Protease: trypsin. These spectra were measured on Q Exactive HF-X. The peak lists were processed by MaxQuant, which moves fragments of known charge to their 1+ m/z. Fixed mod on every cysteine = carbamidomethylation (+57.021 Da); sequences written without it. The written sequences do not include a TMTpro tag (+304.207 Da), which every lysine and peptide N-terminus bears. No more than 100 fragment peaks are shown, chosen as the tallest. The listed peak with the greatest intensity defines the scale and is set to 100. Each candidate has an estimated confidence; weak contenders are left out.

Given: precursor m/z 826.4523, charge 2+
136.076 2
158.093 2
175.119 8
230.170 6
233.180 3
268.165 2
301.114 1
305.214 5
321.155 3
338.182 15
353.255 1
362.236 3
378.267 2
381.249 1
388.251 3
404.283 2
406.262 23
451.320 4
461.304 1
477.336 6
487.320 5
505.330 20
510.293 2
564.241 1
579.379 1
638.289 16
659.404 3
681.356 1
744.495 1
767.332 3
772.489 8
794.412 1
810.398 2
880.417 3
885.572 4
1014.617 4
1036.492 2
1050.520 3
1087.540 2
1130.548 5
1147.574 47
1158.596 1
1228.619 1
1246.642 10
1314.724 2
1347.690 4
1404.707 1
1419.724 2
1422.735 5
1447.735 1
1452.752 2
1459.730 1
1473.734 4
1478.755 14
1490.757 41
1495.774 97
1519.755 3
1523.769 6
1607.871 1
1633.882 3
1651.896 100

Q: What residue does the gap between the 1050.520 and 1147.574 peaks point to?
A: Difference 97.054, in line with proline (P) (residue mass 97.053).

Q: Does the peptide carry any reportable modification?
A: No modifications to list.

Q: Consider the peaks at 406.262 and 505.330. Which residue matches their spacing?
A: The spacing of 99.068 matches valine (V), whose residue mass is 99.068.

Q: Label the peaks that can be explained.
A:
175.119 → y1
338.182 → y2
638.289 → y5
767.332 → y6
880.417 → y7
1050.520 → y9
1147.574 → y10
1246.642 → y11
406.262 → b1
505.330 → b2
659.404 → b4
772.489 → b5
885.572 → b6
1014.617 → b7
1314.724 → b10
158.093 → y1-NH3
321.155 → y2-NH3
564.241 → y4-NH3
1130.548 → y10-NH3
487.320 → b2-H2O
378.267 → a1
477.336 → a2
744.495 → a5
1651.896 → precursor
268.165 → int(PGL)
301.114 → int(EGN)
381.249 → int(PGLI)
510.293 → int(PGLIE)
136.076 → immonium Y
305.214 → tag ion

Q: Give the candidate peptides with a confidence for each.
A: TVPGLIEGNEYR
Confidence: confident, 99%

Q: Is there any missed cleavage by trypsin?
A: None.

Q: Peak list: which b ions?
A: b1, b2, b4, b5, b6, b7 and b10.